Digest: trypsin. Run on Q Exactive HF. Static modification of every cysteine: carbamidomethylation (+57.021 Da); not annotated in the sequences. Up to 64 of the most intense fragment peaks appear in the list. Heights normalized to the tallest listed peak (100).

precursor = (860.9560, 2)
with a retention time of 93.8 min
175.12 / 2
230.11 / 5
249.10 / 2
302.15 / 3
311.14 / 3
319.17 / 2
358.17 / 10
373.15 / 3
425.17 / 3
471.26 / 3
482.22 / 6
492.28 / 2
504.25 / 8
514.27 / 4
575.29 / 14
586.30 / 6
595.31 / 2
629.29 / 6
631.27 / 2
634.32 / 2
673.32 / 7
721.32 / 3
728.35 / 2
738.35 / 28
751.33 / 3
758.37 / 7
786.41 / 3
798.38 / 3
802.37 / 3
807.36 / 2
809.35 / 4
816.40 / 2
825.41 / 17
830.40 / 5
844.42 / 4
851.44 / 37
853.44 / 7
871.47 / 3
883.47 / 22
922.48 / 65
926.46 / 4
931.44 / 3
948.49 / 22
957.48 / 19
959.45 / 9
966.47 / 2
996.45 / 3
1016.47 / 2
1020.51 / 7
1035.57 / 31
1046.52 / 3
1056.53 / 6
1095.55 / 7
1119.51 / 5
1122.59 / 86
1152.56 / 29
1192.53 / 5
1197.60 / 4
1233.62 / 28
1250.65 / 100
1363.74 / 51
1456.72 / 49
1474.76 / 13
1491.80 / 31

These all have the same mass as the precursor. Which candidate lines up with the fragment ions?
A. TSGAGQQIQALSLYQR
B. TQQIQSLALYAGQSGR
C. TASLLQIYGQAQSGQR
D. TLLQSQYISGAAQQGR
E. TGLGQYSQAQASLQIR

B: TQQIQSLALYAGQSGR.

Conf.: 99%
Matched peaks: 175.12 = y1, 230.11 = b2, 302.15 = y3-NH3, 358.17 = b3, 471.26 = b4, 504.25 = y5, 575.29 = y6, 721.32 = y7-NH3, 738.35 = y7, 851.44 = y8, 853.44 = b8-NH3, 922.48 = y9, 1035.57 = y10, 1122.59 = y11, 1233.62 = y12-NH3, 1250.65 = y12, 1363.74 = y13, 1474.76 = y14-NH3, 1491.80 = y14
Apparently also in the isolation window: KAELQMEEPFGEEAAAEKEGDEHPLSPGEQR, charge 4, m/z 860.41; its peaks: 586.30 = y5, 673.32 = y6, 786.41 = y7, 883.47 = y8, 959.45 = b8